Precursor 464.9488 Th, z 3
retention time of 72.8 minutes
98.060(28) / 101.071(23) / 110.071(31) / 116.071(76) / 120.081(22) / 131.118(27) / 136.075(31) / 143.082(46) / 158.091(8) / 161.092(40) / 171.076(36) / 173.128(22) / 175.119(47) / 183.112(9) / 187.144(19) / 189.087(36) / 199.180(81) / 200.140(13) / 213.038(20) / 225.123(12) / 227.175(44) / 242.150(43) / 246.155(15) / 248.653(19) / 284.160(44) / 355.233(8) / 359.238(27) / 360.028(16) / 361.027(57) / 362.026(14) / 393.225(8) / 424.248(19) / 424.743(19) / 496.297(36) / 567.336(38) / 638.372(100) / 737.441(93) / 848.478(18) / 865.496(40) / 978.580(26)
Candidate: STLLLQVAAHLAR, 99%
PTMs: none; Chemical formula: C62H109N19O17; Monoisotopic mass: 1391.8249 Da; Share of listed intensity explained: 71%; Cleavages seen: 10 of 12; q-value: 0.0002; Observed mass: 1391.825 Da; Residues whose order the peaks leave open: S1-T2
Marked peaks:
175.119,y1
246.155,y2
359.238,y3
496.297,y4
248.653,y4++
567.336,y5
638.372,y6
737.441,y7
865.496,y8
978.580,y9
189.087,b2
158.091,y1-NH3
848.478,y8-NH3
424.743,y8-NH3++
171.076,b2-H2O
284.160,b3-H2O
161.092,a2
143.082,internal-AA
199.180,internal-LL-CO
227.175,internal-LL
242.150,internal-LQ
355.233,internal-LLQ
393.225,internal-AAHL
101.071,imm(Q)
110.071,imm(H)

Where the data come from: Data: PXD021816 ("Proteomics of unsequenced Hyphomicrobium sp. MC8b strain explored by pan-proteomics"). Origin (species): Hyphomicrobium sp. MC8b. Recorded for this sample: strain: MC8b; material: cells; medium: mineral minimal medium; time: exponential phase; genome: PRJEB40967. Peptides were generated by digestion with trypsin. The instrument used was Q Exactive HF.